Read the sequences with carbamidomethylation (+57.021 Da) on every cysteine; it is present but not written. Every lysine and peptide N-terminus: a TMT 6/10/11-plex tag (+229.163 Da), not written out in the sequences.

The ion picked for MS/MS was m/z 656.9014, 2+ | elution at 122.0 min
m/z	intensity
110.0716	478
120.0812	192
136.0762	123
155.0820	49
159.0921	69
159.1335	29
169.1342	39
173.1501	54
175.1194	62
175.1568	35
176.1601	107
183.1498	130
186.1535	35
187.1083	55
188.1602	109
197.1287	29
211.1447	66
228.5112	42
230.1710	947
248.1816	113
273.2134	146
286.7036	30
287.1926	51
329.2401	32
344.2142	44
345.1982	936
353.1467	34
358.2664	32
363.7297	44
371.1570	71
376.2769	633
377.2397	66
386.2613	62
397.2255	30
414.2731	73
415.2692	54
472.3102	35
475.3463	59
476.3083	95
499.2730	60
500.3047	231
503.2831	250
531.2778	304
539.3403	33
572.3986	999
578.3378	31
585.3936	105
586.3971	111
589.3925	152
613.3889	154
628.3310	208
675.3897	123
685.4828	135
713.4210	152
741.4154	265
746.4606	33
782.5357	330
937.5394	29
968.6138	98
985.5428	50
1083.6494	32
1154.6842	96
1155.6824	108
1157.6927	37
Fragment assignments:
376.2769,y(1) +K
475.3463,y(2) +V
572.3986,y(3) +P
685.4828,y(4) +L
782.5357,y(5) +P
968.6138,y(6) +W
345.1982,b(1) +D
531.2778,b(2) +W
628.3310,b(3) +P
741.4154,b(4) +L
937.5394,b(6) +PV
358.2664,y(1)-18
503.2831,a(2)
713.4210,a(4)
169.1342,internal PV-28
183.1498,internal PL-28
197.1287,internal PV
211.1447,internal PL
397.2255,internal WPL
159.0921,imm W
230.1710,tag ion
Peptide call: DWPLPVK [secure]
Modifications: only the fixed ones; Precursor error: -5.6 ppm; Bonds covered: 6 of 6; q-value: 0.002; Observed mass: 1311.788 Da; Cleavage: one end was not made by the enzyme; Stretches of unproven order: none

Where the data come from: The specimen is from Saccharomyces cerevisiae. Conditions of this sample: strain: BY4743 (diploid); material: isolated nuclei. The sample was digested using trypsin. Source instrument: Q Exactive.